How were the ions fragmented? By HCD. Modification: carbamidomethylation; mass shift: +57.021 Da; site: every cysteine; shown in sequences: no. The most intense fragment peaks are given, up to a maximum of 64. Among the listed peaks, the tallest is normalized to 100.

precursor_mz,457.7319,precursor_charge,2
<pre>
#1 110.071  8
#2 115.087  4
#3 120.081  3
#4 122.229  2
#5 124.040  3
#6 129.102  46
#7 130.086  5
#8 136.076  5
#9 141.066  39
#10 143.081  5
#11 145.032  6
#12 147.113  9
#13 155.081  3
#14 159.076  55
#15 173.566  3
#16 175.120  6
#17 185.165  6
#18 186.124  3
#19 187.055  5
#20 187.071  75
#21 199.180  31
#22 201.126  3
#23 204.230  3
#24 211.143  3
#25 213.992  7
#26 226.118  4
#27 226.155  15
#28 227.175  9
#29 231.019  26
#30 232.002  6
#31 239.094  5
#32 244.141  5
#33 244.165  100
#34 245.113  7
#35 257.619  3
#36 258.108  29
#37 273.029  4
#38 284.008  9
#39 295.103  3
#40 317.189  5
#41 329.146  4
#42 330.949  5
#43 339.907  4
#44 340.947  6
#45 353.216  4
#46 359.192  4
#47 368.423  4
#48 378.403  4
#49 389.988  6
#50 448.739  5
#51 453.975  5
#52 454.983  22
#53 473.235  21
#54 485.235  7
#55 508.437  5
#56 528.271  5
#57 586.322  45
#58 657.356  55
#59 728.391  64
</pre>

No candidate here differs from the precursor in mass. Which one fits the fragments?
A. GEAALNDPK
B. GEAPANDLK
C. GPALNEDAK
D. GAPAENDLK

The peptide is GEAALNDPK (A). Matching b and y ions: 10 for A, 5 for B, 3 for C and 2 for D.

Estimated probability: 0.99
Interpreted peaks:
m/z 115.087: internal AA-CO
m/z 129.102: y1-H2O
m/z 130.086: y1-NH3
m/z 143.081: internal AA
m/z 147.113: y1
m/z 159.076: a2
m/z 187.071: b2
m/z 226.155: y2-H2O
m/z 244.165: y2
m/z 258.108: b3
m/z 329.146: b4
m/z 359.192: y3
m/z 473.235: y4
m/z 586.322: y5
m/z 657.356: y6
m/z 728.391: y7